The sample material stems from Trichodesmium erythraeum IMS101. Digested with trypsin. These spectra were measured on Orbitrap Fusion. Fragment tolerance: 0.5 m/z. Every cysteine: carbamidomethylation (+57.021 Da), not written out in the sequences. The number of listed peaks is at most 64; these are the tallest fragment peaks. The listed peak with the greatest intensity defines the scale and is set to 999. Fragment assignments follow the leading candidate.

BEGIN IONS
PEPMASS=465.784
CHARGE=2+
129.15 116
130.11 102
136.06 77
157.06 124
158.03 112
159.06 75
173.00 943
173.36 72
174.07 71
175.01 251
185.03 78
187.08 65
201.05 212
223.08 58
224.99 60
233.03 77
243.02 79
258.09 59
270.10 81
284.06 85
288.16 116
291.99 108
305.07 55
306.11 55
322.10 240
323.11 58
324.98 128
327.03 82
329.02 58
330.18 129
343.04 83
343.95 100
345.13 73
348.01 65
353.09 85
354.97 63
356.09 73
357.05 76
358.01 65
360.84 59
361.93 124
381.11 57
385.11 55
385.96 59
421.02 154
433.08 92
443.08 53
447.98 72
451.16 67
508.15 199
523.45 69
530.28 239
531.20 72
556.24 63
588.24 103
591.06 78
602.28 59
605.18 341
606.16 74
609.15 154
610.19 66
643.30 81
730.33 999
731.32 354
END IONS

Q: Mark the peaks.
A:
- 175.01: y_1 +R
- 730.33: y_6
- 201.05: b_2 +SI
- 157.06: y_1-H2O
- 173.00: a_2
- 270.10: b_3-H2O or y_2-H2O
- 288.16: b_3 or y_2
- 530.28: y_4 or b_5
- 643.30: b_6 or y_5
- 731.32: y_6 isotope

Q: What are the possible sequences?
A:
#1 SISIELIR - 99%

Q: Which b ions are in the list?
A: b2.

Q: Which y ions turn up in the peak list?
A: y1 and y6.

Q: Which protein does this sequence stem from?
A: Cyclic pyranopterin monophosphate synthase (moaC, Q111C2), residues 144 to 151.